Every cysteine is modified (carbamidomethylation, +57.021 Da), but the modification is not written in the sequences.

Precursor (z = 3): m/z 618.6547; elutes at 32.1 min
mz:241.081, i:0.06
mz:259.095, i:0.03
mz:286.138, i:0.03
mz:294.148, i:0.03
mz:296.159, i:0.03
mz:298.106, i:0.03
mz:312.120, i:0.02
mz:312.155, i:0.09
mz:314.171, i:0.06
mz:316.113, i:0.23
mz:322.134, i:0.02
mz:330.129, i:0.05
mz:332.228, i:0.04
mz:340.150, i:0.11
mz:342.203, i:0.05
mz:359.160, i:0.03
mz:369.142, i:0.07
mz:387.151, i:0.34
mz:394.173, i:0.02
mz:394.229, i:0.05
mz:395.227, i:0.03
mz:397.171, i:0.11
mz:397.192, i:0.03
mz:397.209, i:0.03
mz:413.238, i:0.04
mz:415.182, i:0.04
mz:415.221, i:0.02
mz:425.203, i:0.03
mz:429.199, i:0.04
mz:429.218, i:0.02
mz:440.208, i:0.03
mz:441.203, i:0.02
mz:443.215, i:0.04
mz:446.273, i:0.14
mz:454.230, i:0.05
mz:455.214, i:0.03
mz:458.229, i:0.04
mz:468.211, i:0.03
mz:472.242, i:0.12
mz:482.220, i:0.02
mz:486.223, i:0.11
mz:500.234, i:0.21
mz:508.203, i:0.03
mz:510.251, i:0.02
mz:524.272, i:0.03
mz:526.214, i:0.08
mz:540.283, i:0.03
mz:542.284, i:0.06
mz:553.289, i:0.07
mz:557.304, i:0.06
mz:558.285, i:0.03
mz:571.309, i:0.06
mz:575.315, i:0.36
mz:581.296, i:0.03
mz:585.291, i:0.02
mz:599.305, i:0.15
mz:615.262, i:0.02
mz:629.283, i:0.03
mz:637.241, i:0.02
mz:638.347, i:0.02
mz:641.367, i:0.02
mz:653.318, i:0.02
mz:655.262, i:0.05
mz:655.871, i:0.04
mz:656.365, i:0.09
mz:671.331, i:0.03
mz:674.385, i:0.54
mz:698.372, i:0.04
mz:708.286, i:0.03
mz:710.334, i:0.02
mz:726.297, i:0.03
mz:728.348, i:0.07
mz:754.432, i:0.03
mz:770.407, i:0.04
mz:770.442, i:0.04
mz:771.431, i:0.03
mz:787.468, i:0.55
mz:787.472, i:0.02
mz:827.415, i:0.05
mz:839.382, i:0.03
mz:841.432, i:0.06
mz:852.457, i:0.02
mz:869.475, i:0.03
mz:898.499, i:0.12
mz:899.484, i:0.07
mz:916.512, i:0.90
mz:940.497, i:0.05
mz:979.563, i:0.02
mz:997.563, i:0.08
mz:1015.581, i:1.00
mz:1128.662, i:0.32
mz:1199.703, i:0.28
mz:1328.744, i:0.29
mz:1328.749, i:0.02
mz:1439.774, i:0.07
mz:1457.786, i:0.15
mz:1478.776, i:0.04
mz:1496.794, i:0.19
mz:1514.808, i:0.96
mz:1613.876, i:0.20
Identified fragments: y3 at 332.228 | y4 at 446.273 | y5 at 575.315 | y6 at 674.385 | y7 at 787.468 | y8 at 916.512 | y9 at 1015.581 | y10 at 1128.662 | y11 at 1199.703 | y12 at 1328.744 | y13 at 1457.786 | y14 at 1514.808 | y15 at 1613.876 | b2 at 241.081 | b3 at 340.150 | b4 at 397.171 | b5 at 526.214 | b6 at 655.262 | b7 at 726.297 | b8 at 839.382 | y5-18 at 557.304 | y5-17 at 558.285 | y7-17 at 770.442 | y8-18 at 898.499 | y8-17 at 899.484 | y9-18 at 997.563 | y12-18^2 at 655.871 | y13-18 at 1439.774 | y14-18 at 1496.794 | b5-18 at 508.203 | b6-18 at 637.241 | b7-18 at 708.286 | a3 at 312.155 | int EE at 259.095 | int EVG at 286.138 | int EAI-18 at 296.159 | int GEE-18 at 298.106 | int EEA-18 at 312.120 | int EAI at 314.171 | int GEE at 316.113 | int EEA at 330.129 | int IVE at 342.203 | int GEEA at 387.151 | int EAIV at 413.238 | int EVGE at 415.182 | int EEAI at 443.215
Peptide: (-18.01)-EEVGEEAIVELVENGKK (likely)

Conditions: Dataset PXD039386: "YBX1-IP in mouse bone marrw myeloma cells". The sample was sourced from Mus musculus. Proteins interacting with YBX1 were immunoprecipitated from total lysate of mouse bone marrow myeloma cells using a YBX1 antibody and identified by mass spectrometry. Cell lysis, YBX1 immunoprecipitation, SDS-PAGE, in-gel reduction (DTT), alkylation (iodoacetamide) and trypsin digestion, peptide extraction with acetonitrile/formic acid; LC-MS/MS on Q Exactive HF. Sample details: material: bone marrow myeloma cells; treatment: immunoprecipitation with anti-YBX1 antibody; extract: YBX1 immunoprecipitate, in-gel trypsin digest. The peptides result from digestion with trypsin. Which instrument and fragmentation? Q Exactive HF and CID.